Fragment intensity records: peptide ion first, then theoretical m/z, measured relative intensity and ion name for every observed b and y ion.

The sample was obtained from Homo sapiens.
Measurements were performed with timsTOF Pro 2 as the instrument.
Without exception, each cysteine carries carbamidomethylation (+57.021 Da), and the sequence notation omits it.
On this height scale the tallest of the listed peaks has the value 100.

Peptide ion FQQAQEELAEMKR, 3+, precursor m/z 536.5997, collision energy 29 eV
m=276.134;h=76 b2
m=303.214;h=26 y2
m=434.254;h=18 y3
m=563.297;h=48 y4
m=567.285;h=39 y9^2
m=602.803;h=36 y10^2
m=634.334;h=100 y5
m=747.418;h=40 y6
m=876.461;h=26 y7
m=1005.503;h=9 y8
m=1133.562;h=21 y9
m=1204.599;h=10 y10

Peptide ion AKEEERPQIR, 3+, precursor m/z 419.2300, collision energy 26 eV
m=288.203;h=4 y2
m=329.182;h=6 b3
m=335.211;h=14 y5^2
m=399.733;h=38 y6^2
m=416.262;h=6 y3
m=464.254;h=28 y7^2
m=513.314;h=42 y4
m=528.775;h=100 y8^2
m=592.823;h=27 y9^2

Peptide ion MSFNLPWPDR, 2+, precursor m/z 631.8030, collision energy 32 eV
m=290.146;h=40 y2
m=387.199;h=66 y3
m=480.191;h=16 b4
m=573.278;h=31 y4
m=593.275;h=7 b5
m=670.331;h=100 y5
m=897.458;h=7 y7
m=1044.526;h=7 y8
m=1131.558;h=11 y9

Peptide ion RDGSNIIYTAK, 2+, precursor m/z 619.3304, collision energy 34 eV
m=319.198;h=49 y3
m=530.232;h=100 b5
m=643.316;h=53 b6
m=756.400;h=89 b7
m=919.463;h=21 b8
m=1081.552;h=92 y10
m=1091.548;h=21 b10

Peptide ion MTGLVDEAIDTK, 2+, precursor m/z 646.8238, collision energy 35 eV
m=233.095;h=40 b2
m=248.160;h=58 y2
m=290.117;h=35 b3
m=363.187;h=79 y3
m=403.201;h=100 b4
m=476.271;h=98 y4
m=502.269;h=35 b5
m=547.309;h=18 y5
m=676.351;h=71 y6
m=791.378;h=87 y7
m=890.447;h=77 y8
m=1003.531;h=82 y9
m=1060.552;h=52 y10
m=1161.600;h=18 y11

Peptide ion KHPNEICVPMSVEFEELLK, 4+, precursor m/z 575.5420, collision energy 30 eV
m=373.281;h=12 y3
m=440.211;h=41 b7^2
m=454.242;h=100 y7^2
m=489.745;h=61 b8^2
m=502.324;h=84 y4
m=538.271;h=82 b9^2
m=606.299;h=11 b5
m=612.813;h=45 y10^2
m=631.366;h=73 y5
m=647.308;h=42 b11^2
m=719.383;h=52 b6
m=778.435;h=26 y6
m=879.414;h=26 b7
m=907.477;h=28 y7
m=978.483;h=11 b8
m=1093.578;h=32 y9
m=1206.576;h=11 b10

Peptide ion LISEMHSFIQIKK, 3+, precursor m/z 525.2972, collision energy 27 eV
m=275.208;h=26 y2
m=500.801;h=75 y8^2
m=516.350;h=46 y4
m=529.771;h=75 b9^2
m=566.321;h=45 y9^2
m=574.291;h=38 b5
m=593.800;h=31 b10^2
m=630.842;h=39 y10^2
m=674.358;h=100 y11^2
m=730.900;h=25 y12^2
m=776.503;h=45 y6
m=863.535;h=48 y7
m=1000.594;h=33 y8
m=1131.634;h=19 y9
m=1186.593;h=8 b10
m=1260.677;h=19 y10

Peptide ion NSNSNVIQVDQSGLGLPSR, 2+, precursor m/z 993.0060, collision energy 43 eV
m=316.125;h=57 b3
m=359.204;h=100 y3
m=472.288;h=24 y4
m=529.309;h=50 y5
m=616.269;h=43 b6
m=642.393;h=57 y6
m=699.415;h=32 y7
m=857.411;h=32 b8
m=914.505;h=49 y9
m=956.480;h=38 b9
m=1029.532;h=27 y10
m=1128.601;h=13 y11
m=1256.659;h=16 y12
m=1369.743;h=32 y13
m=1468.812;h=15 y14
m=1513.724;h=12 b15
m=1626.808;h=65 b16

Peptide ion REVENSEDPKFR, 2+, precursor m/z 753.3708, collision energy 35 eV
m=514.262;h=74 b4
m=547.335;h=100 y4
m=791.405;h=61 y6
m=844.380;h=16 b7
m=959.406;h=100 b8
m=992.480;h=14 y8
m=1331.623;h=39 b11